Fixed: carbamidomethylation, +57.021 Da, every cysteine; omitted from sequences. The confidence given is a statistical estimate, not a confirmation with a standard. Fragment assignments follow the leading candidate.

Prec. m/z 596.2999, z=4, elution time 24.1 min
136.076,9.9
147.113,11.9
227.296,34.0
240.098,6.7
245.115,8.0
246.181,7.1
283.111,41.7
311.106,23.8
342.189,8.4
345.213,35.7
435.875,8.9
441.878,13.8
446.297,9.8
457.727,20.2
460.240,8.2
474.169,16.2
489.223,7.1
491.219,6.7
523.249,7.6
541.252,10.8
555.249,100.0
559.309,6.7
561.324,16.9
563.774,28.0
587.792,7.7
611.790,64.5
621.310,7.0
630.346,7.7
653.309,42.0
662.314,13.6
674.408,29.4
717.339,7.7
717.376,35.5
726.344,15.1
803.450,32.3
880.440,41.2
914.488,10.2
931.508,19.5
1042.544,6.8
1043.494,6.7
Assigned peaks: 147.113 y1 | 246.181 y2 | 446.297 y4 | 561.324 y5 | 674.408 y6 | 803.450 y7 | 931.508 y8 | 342.189 b4 | 489.223 b5 | 245.115 b5++ | 491.219 b10++ | 555.249 b11++ | 611.790 b12++ | 662.314 b13++ | 441.878 b13+++ | 726.344 b14++ | 914.488 y8-NH3 | 1042.544 y9-NH3 | 653.309 b13-H2O++ | 717.339 b14-H2O++
Suggested sequence: RGAGM[Oxidation]P[Oxidation]GQHGQITQQELDTVVK
How sure: moderate

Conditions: Taxon: Homo sapiens. Peptides were generated by digestion with trypsin. For these measurements the instrument was Orbitrap Exploris 480 and fragmentation was done by HCD.